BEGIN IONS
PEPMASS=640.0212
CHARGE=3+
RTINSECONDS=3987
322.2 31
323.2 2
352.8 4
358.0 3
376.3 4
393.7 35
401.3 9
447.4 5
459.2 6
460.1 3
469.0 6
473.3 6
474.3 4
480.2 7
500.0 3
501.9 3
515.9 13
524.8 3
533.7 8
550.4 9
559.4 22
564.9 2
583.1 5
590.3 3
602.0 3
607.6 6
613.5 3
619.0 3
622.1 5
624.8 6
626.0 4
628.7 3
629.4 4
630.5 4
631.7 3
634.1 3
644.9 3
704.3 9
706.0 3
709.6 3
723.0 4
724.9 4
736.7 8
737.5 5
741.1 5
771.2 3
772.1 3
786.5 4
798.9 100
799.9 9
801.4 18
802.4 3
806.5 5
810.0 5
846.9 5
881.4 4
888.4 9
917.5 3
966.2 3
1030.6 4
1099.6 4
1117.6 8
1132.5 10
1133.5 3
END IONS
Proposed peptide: [TMT6plex]-RLTADMISPPLGDFR
Posterior probability: 99%
Also possible: none
PTMs: a TMT 6/10/11-plex tag on the N-terminus; Elemental formula: C82[13C]4H141N22[15N]O24S; Monoisotopic mass: 1917.0345 Da; Explained intensity: 60%; Cleavages seen: 6 of 14; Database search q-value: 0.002; Precursor neutral mass: 1917.042 Da; Residues the ladder does not order: R1-D5, P10-D13, F14-R15
Identified fragments: y2 +FR = 322.2, y6 = 704.3, y7 +P = 801.4, y7²⁺ = 401.3, y8 +S = 888.4, y10 +MI = 1132.5, b5 = 786.5, b5²⁺ = 393.7, b6 +M = 917.5, b7 +I = 1030.6, b7²⁺ = 515.9, b8 +S = 1117.6, b8²⁺ = 559.4, b13²⁺ = 798.9, b8-H2O = 1099.6, b8-H2O²⁺ = 550.4, y7 iso1 = 802.4, y10 iso1 = 1133.5

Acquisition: The sample was prepared from Mus musculus. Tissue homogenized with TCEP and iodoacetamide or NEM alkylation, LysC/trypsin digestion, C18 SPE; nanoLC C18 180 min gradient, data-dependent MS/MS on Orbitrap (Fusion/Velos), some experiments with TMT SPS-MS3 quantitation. The protease here was trypsin. Acquisition details: instrument LTQ Orbitrap Velos, fragmentation CID. Fragment tolerance: 0.5 m/z.